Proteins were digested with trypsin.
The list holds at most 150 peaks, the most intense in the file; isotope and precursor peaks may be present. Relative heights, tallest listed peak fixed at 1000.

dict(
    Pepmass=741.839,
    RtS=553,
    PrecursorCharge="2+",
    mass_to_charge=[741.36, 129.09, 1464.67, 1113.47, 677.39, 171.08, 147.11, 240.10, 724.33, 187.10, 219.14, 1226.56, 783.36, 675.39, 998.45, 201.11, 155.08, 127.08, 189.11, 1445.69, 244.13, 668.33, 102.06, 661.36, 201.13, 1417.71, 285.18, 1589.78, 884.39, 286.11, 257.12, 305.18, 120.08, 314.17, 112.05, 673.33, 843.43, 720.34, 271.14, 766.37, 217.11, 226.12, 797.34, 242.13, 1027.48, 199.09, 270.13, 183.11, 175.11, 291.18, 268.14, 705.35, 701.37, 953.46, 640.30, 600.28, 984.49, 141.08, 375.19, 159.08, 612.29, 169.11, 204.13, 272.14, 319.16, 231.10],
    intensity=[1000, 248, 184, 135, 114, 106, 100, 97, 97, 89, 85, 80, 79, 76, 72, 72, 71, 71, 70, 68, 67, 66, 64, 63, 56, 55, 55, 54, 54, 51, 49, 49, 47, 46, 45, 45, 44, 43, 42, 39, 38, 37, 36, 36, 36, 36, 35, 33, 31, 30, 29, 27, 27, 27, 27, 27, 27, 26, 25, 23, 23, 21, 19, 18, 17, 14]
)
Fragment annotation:
102.06	imm(E)
120.08	imm(F)
240.10	b2-NH3+
257.12	b2+
305.18	y3+
668.33	y6+
783.36	y7+
797.34	b7-H2O+
884.39	y8+
998.45	y9+
1113.47	y10+
1226.56	y11+
Plausible peptides:
* QQIDNTDFSESAK (prob. 99%)
Modifications: none
Molecular formula: C61H95N17O26
Matched intensity: 18%
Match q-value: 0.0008
Observed mass: 1481.663 Da
Residues the ladder does not order: F8-E10, S11-K13